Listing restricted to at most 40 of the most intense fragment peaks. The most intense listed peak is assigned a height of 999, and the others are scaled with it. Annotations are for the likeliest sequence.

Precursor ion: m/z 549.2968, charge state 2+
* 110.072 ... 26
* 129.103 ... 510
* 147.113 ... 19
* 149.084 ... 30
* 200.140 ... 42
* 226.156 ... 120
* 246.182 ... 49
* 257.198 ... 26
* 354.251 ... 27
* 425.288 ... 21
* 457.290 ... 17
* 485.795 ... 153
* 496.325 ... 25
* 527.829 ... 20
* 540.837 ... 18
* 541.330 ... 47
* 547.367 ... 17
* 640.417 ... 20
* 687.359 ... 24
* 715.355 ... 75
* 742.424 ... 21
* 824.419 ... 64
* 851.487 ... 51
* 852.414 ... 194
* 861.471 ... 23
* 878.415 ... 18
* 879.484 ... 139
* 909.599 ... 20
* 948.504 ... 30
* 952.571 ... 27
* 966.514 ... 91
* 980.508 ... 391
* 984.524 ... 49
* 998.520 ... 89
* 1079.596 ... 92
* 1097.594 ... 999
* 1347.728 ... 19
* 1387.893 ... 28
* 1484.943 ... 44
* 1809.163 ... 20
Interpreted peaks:
immonium H 110.072
y2 246.182
a6 687.359
b6 715.355
a7 824.419
b7 852.414
b8 980.508
Best match: REPQGFHKV - good
Molecular formula: C49H76N16O13 | Calculated mass: 1096.5778 Da | Cleavages seen: 3 of 8 | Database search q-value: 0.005 | Source protein: Cation-independent mannose-6-phosphate receptor (IGF2R, P11717) | Taxon: Homo sapiens | Residues the ladder does not order: R1-F6

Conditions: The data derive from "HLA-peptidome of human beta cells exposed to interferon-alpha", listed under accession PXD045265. Organism(s): Homo sapiens. Protease treatment was omitted before the peptides were measured. Spectrometer: Q Exactive HF.